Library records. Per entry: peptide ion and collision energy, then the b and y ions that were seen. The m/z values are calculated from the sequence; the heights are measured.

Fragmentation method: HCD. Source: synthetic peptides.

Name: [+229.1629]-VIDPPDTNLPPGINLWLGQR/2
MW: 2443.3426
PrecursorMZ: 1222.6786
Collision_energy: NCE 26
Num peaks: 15
175.119 1 y(1)
329.239 5 b(1)
360.199 1 y(3)
442.323 7 b(2)
557.350 100 b(3)
654.402 1 b(4)
659.362 1 y(5)
866.482 7 b(6)
886.489 1 y(7)
944.507 11 y(17)++
1153.648 1 y(10)
1194.657 9 b(9)
1250.700 8 y(11)
1578.875 4 y(14)
1888.008 10 y(17)

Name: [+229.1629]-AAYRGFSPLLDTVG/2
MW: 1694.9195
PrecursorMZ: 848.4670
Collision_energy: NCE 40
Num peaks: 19
175.108 7 y(2)
301.207 13 b(1)
372.244 10 b(2)
491.769 12 b(7)++
535.308 8 b(3)
540.295 12 b(8)++
596.837 28 b(9)++
653.379 11 b(10)++
691.409 3 b(4)
710.893 100 b(11)++
761.417 6 b(12)++
895.499 2 b(6)
948.504 2 y(9)
982.531 5 b(7)
1079.583 2 b(8)
1192.668 11 b(9)
1395.727 2 y(13)
1420.779 11 b(11)
1521.826 1 b(12)

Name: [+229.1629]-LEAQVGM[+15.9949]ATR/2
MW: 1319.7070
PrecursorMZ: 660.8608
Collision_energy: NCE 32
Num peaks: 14
175.119 100 y(1)
276.167 14 y(2)
343.254 67 b(1)
347.204 20 y(3)
472.297 80 b(2)
543.334 34 b(3)
671.393 88 b(4)
770.461 64 b(5)
778.388 9 y(7)
827.482 49 b(6)
849.425 25 y(8)
974.518 17 b(7)
978.467 33 y(9)
1045.555 11 b(8)

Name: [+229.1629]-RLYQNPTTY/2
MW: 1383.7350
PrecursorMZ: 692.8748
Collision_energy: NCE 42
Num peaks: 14
182.081 33 y(1)
283.129 27 y(2)
384.177 2 y(3)
386.271 25 b(1)
395.742 44 b(4)++
452.764 100 b(5)++
481.229 5 y(4)
499.355 7 b(2)
501.290 40 b(6)++
551.814 8 b(7)++
662.419 24 b(3)
790.477 23 b(4)
904.520 66 b(5)
1102.621 1 b(7)

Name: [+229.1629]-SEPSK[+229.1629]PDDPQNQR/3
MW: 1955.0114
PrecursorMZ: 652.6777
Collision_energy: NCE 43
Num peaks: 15
175.119 11 y(1)
303.178 3 y(2)
317.202 8 b(1)
417.220 2 y(3)
446.245 19 b(2)
494.297 11 b(5)++
543.298 1 b(3)
600.337 12 b(7)++
630.330 3 b(4)
642.332 100 y(5)
657.851 35 b(8)++
755.894 3 y(11)++
757.359 4 y(6)
770.406 1 b(10)++
969.438 4 y(8)

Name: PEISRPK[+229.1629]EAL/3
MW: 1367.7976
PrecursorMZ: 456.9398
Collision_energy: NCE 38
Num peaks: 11
132.102 3 y(1)
203.139 1 y(2)
227.103 13 b(2)
340.187 1 b(3)
393.750 2 y(5)++
471.800 3 y(6)++
515.316 32 y(7)++
571.858 70 y(8)++
583.840 1 b(8)++
636.380 100 y(9)++
786.492 14 y(5)

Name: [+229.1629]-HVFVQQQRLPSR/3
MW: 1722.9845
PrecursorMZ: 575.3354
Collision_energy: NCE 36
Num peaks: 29
175.119 100 y(1)
184.118 5 b(1)++
233.652 9 b(2)++
262.151 6 y(2)
307.187 36 b(3)++
356.721 12 b(4)++
359.204 43 y(3)
367.229 67 b(1)
378.727 4 y(6)++
420.750 13 b(5)++
442.757 3 y(7)++
466.298 80 b(2)
472.288 37 y(4)
484.779 9 b(6)++
506.786 4 y(8)++
548.809 5 b(7)++
556.320 11 y(9)++
613.366 91 b(3)
626.859 35 b(8)++
628.389 5 y(5)
629.854 27 y(10)++
679.389 70 y(11)++
683.401 12 b(9)++
712.434 40 b(4)
775.444 47 b(11)++
840.493 19 b(5)
968.552 7 b(6)
1012.565 4 y(8)
1096.610 4 b(7)

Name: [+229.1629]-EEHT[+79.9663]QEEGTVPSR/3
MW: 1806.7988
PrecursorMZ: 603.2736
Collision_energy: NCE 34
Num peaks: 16
175.119 26 y(1)
262.151 2 y(2)
313.161 32 b(3)++
359.204 91 y(3)
403.668 17 b(4)++
458.272 21 y(4)
467.697 11 b(5)++
488.255 60 b(2)
532.218 26 b(6)++
559.320 11 y(5)
596.740 12 b(7)++
616.341 100 y(6)
625.314 79 b(3)
745.384 73 y(7)
874.427 49 y(8)
1002.485 11 y(9)